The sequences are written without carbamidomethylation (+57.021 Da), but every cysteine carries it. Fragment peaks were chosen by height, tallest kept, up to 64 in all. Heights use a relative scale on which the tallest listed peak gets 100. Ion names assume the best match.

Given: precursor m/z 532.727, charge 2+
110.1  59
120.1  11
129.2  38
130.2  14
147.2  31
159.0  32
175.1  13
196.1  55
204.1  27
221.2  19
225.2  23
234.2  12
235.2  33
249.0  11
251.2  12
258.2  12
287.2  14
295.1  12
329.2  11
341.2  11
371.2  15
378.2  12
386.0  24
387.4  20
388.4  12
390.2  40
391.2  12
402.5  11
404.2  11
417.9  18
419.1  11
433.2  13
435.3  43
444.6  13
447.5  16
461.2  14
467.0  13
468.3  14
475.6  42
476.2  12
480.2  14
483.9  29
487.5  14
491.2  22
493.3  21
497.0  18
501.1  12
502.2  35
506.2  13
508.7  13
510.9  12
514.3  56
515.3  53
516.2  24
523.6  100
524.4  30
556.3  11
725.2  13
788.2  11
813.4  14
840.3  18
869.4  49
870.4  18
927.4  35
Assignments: 147.2: y1, 234.2: y2, 491.2: y4, 725.2: y6, 840.3: y7, 927.4: y8, 225.2: b2, 129.2: y1-H2O, 556.3: b5-H2O, 813.4: b7-H2O, 523.6: prec-H2O++, 120.1: immonium F
ID: HSDFSPCSK [near certain]
PTMs: only the fixed ones; Chemical formula: C44H65N13O16S; Calculated monoisotopic mass: 1063.4393 Da; Explained intensity: 23%; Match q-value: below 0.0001; Protein: Multiple myeloma tumor-associated protein 2 homolog (Mmtag2, Q99LX5); Position in protein: 228-236; Protein's organism: Mus musculus; Order not fixed by the main ion series: F4-S5, P6-C7

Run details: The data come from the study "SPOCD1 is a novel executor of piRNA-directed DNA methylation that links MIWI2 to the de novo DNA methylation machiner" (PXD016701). Organism(s): Mus musculus. Conditions of this sample: material: foetal testis; time: embryonic day 16.5; genotype: wild type; treatment: benzonase; extract: anti-HA immunoprecipitation. The sample was digested using trypsin. Run on Orbitrap Fusion Lumos, fragmented with HCD. Fragment masses are of low resolution, good to about 0.5 m/z.